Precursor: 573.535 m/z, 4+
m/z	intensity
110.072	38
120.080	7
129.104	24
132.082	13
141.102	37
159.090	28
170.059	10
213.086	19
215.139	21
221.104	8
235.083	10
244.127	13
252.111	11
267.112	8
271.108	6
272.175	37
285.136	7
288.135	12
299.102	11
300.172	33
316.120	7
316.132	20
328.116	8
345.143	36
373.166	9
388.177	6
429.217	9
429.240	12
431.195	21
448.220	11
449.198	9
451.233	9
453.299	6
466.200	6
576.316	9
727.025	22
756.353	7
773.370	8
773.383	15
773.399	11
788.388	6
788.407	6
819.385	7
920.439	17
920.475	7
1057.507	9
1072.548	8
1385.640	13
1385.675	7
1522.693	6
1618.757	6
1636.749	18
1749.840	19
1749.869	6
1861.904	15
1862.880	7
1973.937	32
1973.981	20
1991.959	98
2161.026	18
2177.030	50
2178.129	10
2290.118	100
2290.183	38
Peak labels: H immonium 110.072 | F immonium 120.080 | W immonium 159.090 | PD internal 213.086 | KD internal 244.127 | NH internal 252.111 | EH internal 267.112 | a2+ 272.175 | HF internal 285.136 | WE-CO internal 288.135 | b2+ 300.172 | WE internal 316.132 | y3-NH3+ 328.116 | y3+ 345.143 | b3+ 429.217 | GKDK internal 429.240 | FGKD internal 448.220 | HAQE internal 466.200 | y7-NH3+ 756.353 | y7+ 773.383 | b13++ 788.388 | y8+ 920.439 | y9+ 1057.507 | y12+ 1385.640 | y13+ 1522.693 | y14-H2O+ 1618.757 | y14+ 1636.749 | y15+ 1749.840 | y16+ 1862.880 | y17-H2O+ 1973.937 | y17+ 1991.959 | y18-NH3+ 2161.026
Matches: {"IWELLNHAQEHFGKDKPDN": 0.99}
Mods: none | Formula: C103H151N29O31 | Explained intensity: 53% | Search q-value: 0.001 | From protein: Serotransferrin (TF, Q29443) | Measured neutral mass: 2290.111 Da | Order not fixed by the main ion series: I1-W2, A8-E10, K14-K16, P17-N19

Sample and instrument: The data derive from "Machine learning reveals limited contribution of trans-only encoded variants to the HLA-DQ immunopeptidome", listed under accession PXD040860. organism=Homo sapiens. Experimental condition: run type: fraction series; strain: IHW09100; material: HLA-homozygous B lymphoblastoid cells; medium: RPMI with 15% fetal bovine serum and sodium pyruvate; extract: HLA-DQ-bound peptides (SPVL3 antibody affinity eluate); fraction: RP-HPLC fraction 22. Keep in mind that nobody digested this sample with a protease before measuring it. The instrument in this experiment was TripleTOF 5600.